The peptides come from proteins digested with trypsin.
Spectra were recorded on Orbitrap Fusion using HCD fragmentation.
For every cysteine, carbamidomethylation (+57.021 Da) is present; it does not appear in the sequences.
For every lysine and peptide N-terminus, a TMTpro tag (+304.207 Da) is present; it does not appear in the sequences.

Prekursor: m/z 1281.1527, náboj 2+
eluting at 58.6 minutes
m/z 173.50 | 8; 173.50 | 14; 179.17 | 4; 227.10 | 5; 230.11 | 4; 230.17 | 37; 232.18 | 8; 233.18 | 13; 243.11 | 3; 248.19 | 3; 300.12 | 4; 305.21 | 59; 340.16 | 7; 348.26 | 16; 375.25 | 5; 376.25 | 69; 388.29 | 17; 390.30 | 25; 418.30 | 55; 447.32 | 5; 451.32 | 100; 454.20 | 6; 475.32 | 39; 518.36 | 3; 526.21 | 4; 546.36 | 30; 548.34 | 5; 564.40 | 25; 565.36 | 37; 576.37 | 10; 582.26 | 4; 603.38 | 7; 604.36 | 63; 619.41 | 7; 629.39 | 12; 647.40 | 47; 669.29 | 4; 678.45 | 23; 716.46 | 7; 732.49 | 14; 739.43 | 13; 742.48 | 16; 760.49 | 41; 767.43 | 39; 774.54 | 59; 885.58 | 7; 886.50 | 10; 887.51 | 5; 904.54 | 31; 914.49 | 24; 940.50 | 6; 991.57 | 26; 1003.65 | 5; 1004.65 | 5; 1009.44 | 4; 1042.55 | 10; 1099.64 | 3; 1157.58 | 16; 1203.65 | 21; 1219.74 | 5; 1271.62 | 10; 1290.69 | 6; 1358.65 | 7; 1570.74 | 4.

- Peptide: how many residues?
  The peptide is 17 residues long.

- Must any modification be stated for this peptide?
  Modifications to report: none.

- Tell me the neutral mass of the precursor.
  Using (m/z − 1.00728) × 2, the mass is 2560.291 Da.

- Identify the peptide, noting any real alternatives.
  AVEYFQDNSPDSPELNK
How sure: high, 99%

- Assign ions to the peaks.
  - y1, 451.32
- b1, 376.25
- b3, 604.36
- tag ion, 305.21
- b4, 767.43
- b2, 475.32
- y2, 565.36
- y5, 904.54
- y6, 991.57
- b5, 914.49
- y3, 678.45
- y8, 1203.65
- b7, 1157.58
- a1, 348.26
- a4, 739.43
- a3, 576.37
- b6, 1042.55
- a5, 886.50
- b8, 1271.62
- b9, 1358.65
- y9, 1290.69
- a2, 447.32
- y2-NH3, 548.34
- y5-NH3, 887.51
- internal-PE, 227.10
- internal-PDSPE, 526.21
- internal-SPD, 300.12
- b11, 1570.74
Probable second peptide in the scan: IQTLPNQNQSQTQPLLK [z=2] - b2 546.36, y2 564.40, b3 647.40, b4 760.49, y4 774.54, y6 1003.65, b7 1099.64